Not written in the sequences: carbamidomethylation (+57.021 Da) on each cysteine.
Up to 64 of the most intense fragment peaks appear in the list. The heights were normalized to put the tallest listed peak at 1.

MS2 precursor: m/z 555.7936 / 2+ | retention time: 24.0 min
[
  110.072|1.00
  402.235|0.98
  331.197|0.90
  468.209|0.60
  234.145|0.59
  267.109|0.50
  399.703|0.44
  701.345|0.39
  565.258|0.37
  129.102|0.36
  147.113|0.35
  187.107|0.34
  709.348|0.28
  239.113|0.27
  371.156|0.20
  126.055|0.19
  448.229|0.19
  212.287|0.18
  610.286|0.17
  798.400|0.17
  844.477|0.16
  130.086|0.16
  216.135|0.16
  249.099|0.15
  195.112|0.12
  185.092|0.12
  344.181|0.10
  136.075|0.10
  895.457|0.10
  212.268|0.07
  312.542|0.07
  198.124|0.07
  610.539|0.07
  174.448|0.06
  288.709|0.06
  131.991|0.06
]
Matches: {"HETLEVPASK": 0.99}
Mods: none
Elemental formula: C48H79N13O17
Precursor mass error: +0.9 ppm
Intensity explained: 52%
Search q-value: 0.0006
Taxon: Enterococcus faecalis
Precursor neutral mass: 1109.573 Da
Assigned peaks: immonium H 110.072, y1-H2O 129.102, y1-NH3 130.086, y1 147.113, y2-H2O 216.135, y2 234.145, a2 239.113, b2-H2O 249.099, b2 267.109, int. ETL 344.181, y4 402.235, b5 610.286, b6 709.348, y8 844.477

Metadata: Protease: trypsin. Acquisition was done on Q Exactive HF.